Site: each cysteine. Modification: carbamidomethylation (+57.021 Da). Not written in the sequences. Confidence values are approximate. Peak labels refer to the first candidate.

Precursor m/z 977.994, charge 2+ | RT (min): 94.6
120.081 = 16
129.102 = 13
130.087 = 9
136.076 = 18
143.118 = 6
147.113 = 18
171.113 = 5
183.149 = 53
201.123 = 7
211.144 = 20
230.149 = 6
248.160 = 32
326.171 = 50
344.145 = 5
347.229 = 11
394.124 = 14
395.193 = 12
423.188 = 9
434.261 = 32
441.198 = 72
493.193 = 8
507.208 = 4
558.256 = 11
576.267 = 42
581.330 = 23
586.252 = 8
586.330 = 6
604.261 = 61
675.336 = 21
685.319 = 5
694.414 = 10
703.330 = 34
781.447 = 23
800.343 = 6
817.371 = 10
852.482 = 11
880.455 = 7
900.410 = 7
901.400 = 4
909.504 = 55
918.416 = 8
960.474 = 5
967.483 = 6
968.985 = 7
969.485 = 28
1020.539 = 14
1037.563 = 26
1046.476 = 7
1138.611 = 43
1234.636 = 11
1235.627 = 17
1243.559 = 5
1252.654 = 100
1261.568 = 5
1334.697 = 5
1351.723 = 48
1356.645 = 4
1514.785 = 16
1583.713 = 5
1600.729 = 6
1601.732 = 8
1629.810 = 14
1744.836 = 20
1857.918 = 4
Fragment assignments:
| m/z | ion |
|---|---|
| 147.113 | y1+ +K |
| 248.160 | y2+ +T |
| 347.229 | y3+ +V |
| 434.261 | y4+ +S |
| 581.330 | y5+ +F |
| 694.414 | y6+ +L |
| 781.447 | y7+ +S |
| 852.482 | y8+ +A |
| 909.504 | y9+ +G |
| 1037.563 | y10+ +Q |
| 1138.611 | y11+ +T |
| 1252.654 | y12+ +N |
| 1351.723 | y13+ +V |
| 1514.785 | y14+ +Y |
| 1629.810 | y15+ +D |
| 1744.836 | y16+ +D |
| 1857.918 | y17+ +L |
| 211.144 | b2+ +PL |
| 326.171 | b3+ +D |
| 441.198 | b4+ +D |
| 604.261 | b5+ +Y |
| 703.330 | b6+ +V |
| 817.371 | b7+ +N |
| 918.416 | b8+ +T |
| 1046.476 | b9+ +Q |
| 1261.568 | b12+ +GAS |
| 129.102 | y1-H2O+ |
| 130.087 | y1-NH3+ |
| 230.149 | y2-H2O+ |
| 1020.539 | y10-NH3+ |
| 1234.636 | y12-H2O+ |
| 1235.627 | y12-NH3+ |
| 1334.697 | y13-NH3+ |
| 423.188 | b4-H2O+ |
| 586.252 | b5-H2O+ |
| 685.319 | b6-H2O+ |
| 800.343 | b7-NH3+ |
| 900.410 | b8-H2O+ |
| 901.400 | b8-NH3+ |
| 1243.559 | b12-H2O+ |
| 1356.645 | b13-H2O+ |
| 183.149 | a2+ |
| 576.267 | a5+ |
| 675.336 | a6+ |
| 968.985 | prec-H2O++ |
| 969.485 | prec-NH3++ |
| 201.123 | int SL |
| 344.145 | int LDD |
| 394.124 | int DDY |
| 493.193 | int DDYV |
| 507.208 | int LDDY |
| 120.081 | immonium F |
| 136.076 | immonium Y |
Candidate sequences:
* PLDDYVNTQGASLFSVTK | confident
Monoisotopic mass: 1953.9684 Da
Matched intensity: 94%
From protein: Plasminogen (PLG, P00747)
Location: 21-38
Protein's organism: Homo sapiens
Measured neutral mass: 1953.973 Da
Order taken from the database: none

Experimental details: The sample was sourced from Homo sapiens. Fragmentation type: HCD.